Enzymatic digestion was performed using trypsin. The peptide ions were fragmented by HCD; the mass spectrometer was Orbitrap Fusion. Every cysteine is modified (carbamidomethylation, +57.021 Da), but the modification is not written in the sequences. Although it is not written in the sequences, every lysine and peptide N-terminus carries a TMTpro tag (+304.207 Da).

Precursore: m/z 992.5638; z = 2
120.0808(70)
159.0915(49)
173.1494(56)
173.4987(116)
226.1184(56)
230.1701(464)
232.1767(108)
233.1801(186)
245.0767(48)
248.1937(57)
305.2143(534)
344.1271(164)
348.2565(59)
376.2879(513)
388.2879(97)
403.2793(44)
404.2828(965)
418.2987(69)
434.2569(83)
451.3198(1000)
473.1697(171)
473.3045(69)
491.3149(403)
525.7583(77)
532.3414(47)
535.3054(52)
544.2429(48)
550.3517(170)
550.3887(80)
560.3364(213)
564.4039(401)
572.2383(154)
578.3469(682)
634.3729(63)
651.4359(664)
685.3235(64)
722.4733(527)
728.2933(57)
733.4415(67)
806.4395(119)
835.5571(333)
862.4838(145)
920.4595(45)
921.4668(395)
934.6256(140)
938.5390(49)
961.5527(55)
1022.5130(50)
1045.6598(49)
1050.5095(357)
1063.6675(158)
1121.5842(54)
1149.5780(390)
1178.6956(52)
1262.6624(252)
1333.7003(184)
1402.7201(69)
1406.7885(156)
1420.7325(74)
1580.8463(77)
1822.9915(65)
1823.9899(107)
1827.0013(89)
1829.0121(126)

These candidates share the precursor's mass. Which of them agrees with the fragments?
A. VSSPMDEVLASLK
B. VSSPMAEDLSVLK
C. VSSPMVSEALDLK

Candidate A. Matched fragment ions of the b and y series: 21 for A, 10 for B and 11 for C.

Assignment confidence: near certain
Peak annotations: 245.08 = int(DE), 305.21 = intact tag, 344.13 = int(PMD), 376.29 = a1+, 404.28 = b1+, 451.32 = y1+, 473.17 = int(PMDE), 473.30 = b2-H2O+, 491.31 = b2+, 532.34 = y7++, 550.35 = a3+, 560.34 = b3-H2O+, 564.40 = y2+, 572.24 = int(PMDEV), 578.35 = b3+, 651.44 = y3+, 685.32 = int(PMDEVL), 722.47 = y4+, 806.44 = b5+, 835.56 = y5+, 921.47 = b6+, 934.63 = y6+, 1022.51 = a7+, 1045.66 = y7-H2O+, 1050.51 = b7+, 1063.67 = y7+, 1121.58 = a8+, 1149.58 = b8+, 1178.70 = y8+, 1262.66 = b9+, 1333.70 = b10+, 1402.72 = b11-H2O+, 1406.79 = y10+, 1420.73 = b11+, 1580.85 = y12+